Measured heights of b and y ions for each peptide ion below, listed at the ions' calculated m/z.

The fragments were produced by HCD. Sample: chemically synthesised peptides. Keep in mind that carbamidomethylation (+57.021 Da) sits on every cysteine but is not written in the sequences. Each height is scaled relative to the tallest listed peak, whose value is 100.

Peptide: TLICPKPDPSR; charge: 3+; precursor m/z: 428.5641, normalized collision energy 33
175.12  14% y1+;
215.14  31% b2+;
286.15  4% y5++;
328.22  1% b3+;
350.19  9% y6++;
359.20  100% y3+;
398.72  26% y7++;
474.23  2% y4+;
478.73  56% y8++;
535.28  39% y9++;
555.29  2% b10++;
571.28  58% y5+;
591.82  8% y10++;
699.38  5% y6+;
796.43  54% y7+;
956.46  3% y8+

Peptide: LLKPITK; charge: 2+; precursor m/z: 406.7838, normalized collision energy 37
147.11  44% y1+;
248.16  67% y2+;
361.24  10% y3+;
458.30  100% y4+;
586.39  30% y5+;
699.48  14% y6+

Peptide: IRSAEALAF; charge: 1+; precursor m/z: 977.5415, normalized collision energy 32
270.19  27% b2+;
557.30  100% b5+;
628.34  25% b6+;
741.43  30% b7+;
812.46  61% b8+

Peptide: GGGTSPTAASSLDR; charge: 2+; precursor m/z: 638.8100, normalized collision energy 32
115.05  2% b2+;
172.07  3% b3+;
175.12  9% y1+;
273.12  6% b4+;
290.15  2% y2+;
360.15  5% b5+;
403.23  2% y3+;
410.71  1% y8++;
457.20  1% b6+;
459.24  26% y9++;
490.26  5% y4+;
502.75  5% y10++;
558.25  1% b7+;
577.29  15% y5+;
629.29  1% b8+;
648.33  22% y6+;
700.33  1% b9+;
719.37  21% y7+;
820.42  18% y8+;
917.47  100% y9+;
987.47  1% b12+;
1004.50  22% y10+;
1105.55  1% y11+;
1162.57  1% y12+

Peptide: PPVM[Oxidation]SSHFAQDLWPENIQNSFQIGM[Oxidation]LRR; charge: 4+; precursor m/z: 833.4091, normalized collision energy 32
175.12  6% y1+;
195.11  1% b2+;
294.18  1% b3+;
376.67  16% b7++;
441.22  1% b4+;
450.21  13% b8++;
485.73  14% b9++;
549.76  14% b10++;
562.31  1% y9++;
606.98  11% y15+++;
607.27  100% b11++;
615.28  3% b6+;
619.33  1% y10++;
663.81  20% b12++;
669.01  2% y16+++;
683.36  4% y11++;
739.90  2% y12++;
752.34  16% b7+;
756.85  3% b13++;
796.92  8% y13++;
805.38  1% b14++;
861.44  5% y14++;
899.41  3% b8+;
909.97  65% y15++;
970.45  5% b9+;
1003.01  14% y16++;
1059.55  6% y17++;
1078.53  2% y27+++;
1098.50  1% b10+;
1117.06  4% y18++;
1181.09  2% y19++;
1213.53  2% b11+;
1216.61  3% y20++;
1326.61  3% b12+;
1512.69  1% b13+

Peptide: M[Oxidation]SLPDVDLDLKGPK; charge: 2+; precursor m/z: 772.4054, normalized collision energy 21
235.07  30% b2+;
301.19  5% y3+;
348.16  63% b3+;
429.28  1% y4+;
542.37  3% y5+;
560.24  4% b5+;
598.83  19% y11++;
655.37  19% y12++;
657.39  2% y6+;
659.31  4% b6+;
770.48  6% y7+;
774.33  3% b7+;
885.50  10% y8+;
984.57  6% y9+;
1002.44  1% b9+;
1099.60  4% y10+;
1196.65  100% y11+;
1243.62  3% b11+;
1309.74  3% y12+

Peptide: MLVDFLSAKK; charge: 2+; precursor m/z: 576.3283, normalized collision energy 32
147.11  10% y1+;
245.13  67% b2+;
275.21  8% y2+;
344.20  6% b3+;
346.24  6% y3+;
347.22  1% y6++;
404.73  1% y7++;
433.28  17% y4+;
454.27  10% y8++;
459.23  4% b4+;
510.81  10% y9++;
546.36  12% y5+;
606.30  1% b5+;
693.43  25% y6+;
719.38  1% b6+;
808.46  60% y7+;
907.52  100% y8+;
1020.61  19% y9+

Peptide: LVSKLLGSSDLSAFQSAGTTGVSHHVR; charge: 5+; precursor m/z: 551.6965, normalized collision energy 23
175.12  3% y1+;
213.16  18% b2+;
274.19  2% y2+;
396.22  4% y7++;
403.54  3% y12+++;
411.25  2% y3+;
446.23  7% y13+++;
446.74  7% y8++;
495.25  8% y14+++;
497.26  6% y9++;
500.79  7% b10++;
518.93  1% y15+++;
525.78  61% y10++;
541.37  2% b5+;
548.31  20% y4+;
557.33  8% b11++;
561.29  37% y11++;
600.85  9% b12++;
604.81  100% y12++;
635.34  6% y5+;
636.36  13% b13++;
654.45  5% b6+;
668.84  25% y13++;
709.90  2% b14++;
742.37  8% y14++;
791.43  3% y7+;
821.41  3% y16++;
1000.57  4% b10+;
1271.72  2% b13+

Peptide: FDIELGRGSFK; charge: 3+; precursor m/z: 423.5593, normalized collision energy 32
147.11  36% y1+;
263.10  27% b2+;
294.18  10% y2+;
326.18  6% y6++;
376.19  2% b3+;
381.21  2% y3+;
382.72  30% y7++;
438.23  37% y4+;
447.25  42% y8++;
503.79  34% y9++;
561.30  28% y10++;
594.34  2% y5+;
651.36  53% y6+;
764.44  80% y7+;
893.48  100% y8+;
975.49  7% b9+

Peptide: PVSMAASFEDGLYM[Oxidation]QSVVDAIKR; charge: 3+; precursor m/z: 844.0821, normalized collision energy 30
175.12  47% y1+;
197.13  96% b2+;
244.17  7% y4++;
284.16  69% b3+;
303.21  22% y2+;
415.20  19% b4+;
416.30  17% y3+;
444.27  11% y8++;
486.24  18% b5+;
487.34  39% y4+;
557.28  20% b6+;
581.82  27% y10++;
602.36  34% y5+;
644.31  11% b7+;
663.35  36% y11++;
701.43  56% y6+;
748.40  29% y13++;
791.38  8% b8+;
800.50  40% y7+;
805.91  24% y14++;
870.44  17% y15++;
887.53  70% y8+;
943.97  36% y16++;
987.49  49% y17++;
1015.59  60% y9+;
1023.00  39% y18++;
1035.45  14% b10+;
1058.52  42% y19++;
1124.04  25% y20++;
1162.62  45% y10+;
1167.56  100% y21++;
1205.55  25% b12+;
1217.09  27% y22++;
1325.69  32% y11+;
1495.79  18% y13+;
1610.82  11% y14+

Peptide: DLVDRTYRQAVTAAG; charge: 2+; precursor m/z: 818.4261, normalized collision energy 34
147.08  8% y2+;
218.11  4% y3+;
229.12  23% b2+;
319.16  4% y4+;
328.19  5% b3+;
510.27  12% b8++;
574.30  5% b9++;
597.32  70% y11++;
599.31  6% b5+;
609.81  4% b10++;
617.33  2% y7+;
654.84  4% y12++;
659.35  5% b11++;
700.36  2% b6+;
704.37  3% y13++;
709.87  7% b12++;
745.39  9% b13++;
760.91  100% y14++;
773.43  2% y8+;
780.91  10% b14++;
863.43  3% b7+;
936.49  4% y9+;
1019.53  2% b8+;
1037.54  7% y10+

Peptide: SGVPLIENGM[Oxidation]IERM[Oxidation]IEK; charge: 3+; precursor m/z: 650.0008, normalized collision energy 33
145.06  12% b2+;
147.11  63% y1+;
244.13  22% b3+;
276.16  16% y2+;
341.18  6% b4+;
389.24  6% y3+;
626.80  27% y10++;
691.33  45% y11++;
692.38  9% y5+;
706.86  9% b13++;
747.87  100% y12++;
804.41  55% y13++;
810.44  7% b8+;
852.94  62% y14++;
1252.60  7% y10+;
1381.65  8% y11+

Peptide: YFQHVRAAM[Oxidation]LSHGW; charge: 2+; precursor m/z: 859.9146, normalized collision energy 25
205.10  1% y1+;
262.12  7% y2+;
311.14  6% b2+;
399.18  77% y3+;
439.20  7% b3+;
486.21  39% y4+;
560.77  9% b9++;
572.29  1% y10++;
576.26  13% b4+;
599.29  14% y5+;
617.31  12% b10++;
640.82  15% y11++;
660.83  22% b11++;
675.32  15% b5+;
704.85  23% y12++;
729.36  77% b12++;
746.33  9% y6+;
757.87  100% b13++;
778.38  11% y13++;
817.37  5% y7+;
831.43  10% b6+;
888.40  6% y8+;
902.46  6% b7+;
973.50  14% b8+;
1044.50  13% y9+;
1120.54  10% b9+;
1143.57  9% y10+;
1233.62  23% b10+;
1280.63  7% y11+;
1320.65  32% b11+;
1408.69  2% y12+

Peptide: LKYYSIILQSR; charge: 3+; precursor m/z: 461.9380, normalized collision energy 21
175.12  1% y1+;
195.61  2% y3++;
242.19  1% b2+;
252.15  17% y4++;
262.15  10% y2+;
308.69  17% y5++;
328.18  1% b5++;
384.72  2% b6++;
390.21  54% y3+;
441.26  5% b7++;
503.29  100% y4+;
616.38  50% y5+;
655.34  16% b5+;
729.46  4% y6+;
768.43  56% b6+;
881.51  21% b7+